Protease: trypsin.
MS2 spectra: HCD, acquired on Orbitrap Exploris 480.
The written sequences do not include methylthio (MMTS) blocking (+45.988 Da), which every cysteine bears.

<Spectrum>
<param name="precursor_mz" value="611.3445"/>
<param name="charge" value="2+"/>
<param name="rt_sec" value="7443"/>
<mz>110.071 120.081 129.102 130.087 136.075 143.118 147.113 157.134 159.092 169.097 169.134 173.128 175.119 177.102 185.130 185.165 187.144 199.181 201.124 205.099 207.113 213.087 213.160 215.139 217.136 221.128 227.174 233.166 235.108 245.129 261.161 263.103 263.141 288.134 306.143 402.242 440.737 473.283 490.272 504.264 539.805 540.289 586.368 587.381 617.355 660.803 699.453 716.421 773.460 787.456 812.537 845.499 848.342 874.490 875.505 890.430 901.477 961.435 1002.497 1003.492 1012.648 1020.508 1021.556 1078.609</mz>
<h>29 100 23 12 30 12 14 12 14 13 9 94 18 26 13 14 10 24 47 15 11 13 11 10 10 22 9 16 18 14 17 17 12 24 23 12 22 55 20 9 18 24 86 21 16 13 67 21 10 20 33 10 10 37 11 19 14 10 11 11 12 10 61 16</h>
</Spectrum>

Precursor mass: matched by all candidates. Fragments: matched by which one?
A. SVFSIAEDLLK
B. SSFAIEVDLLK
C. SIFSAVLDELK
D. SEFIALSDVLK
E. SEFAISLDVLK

The answer is SIFSAVLDELK, option C. Compare the matched b and y ions: 2 for A, 3 for B, 8 for C, 1 for D and 2 for E.

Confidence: very high
Identified fragments: 120.081 [imm. F], 129.102 [y1-H2O], 130.087 [y1-NH3], 147.113 [y1], 173.128 [a2], 201.124 [b2], 288.134 [FSA-H2O internal], 306.143 [FSA internal], 504.264 [y4], 617.355 [y5], 716.421 [y6], 787.456 [y7], 874.490 [y8], 1021.556 [y9]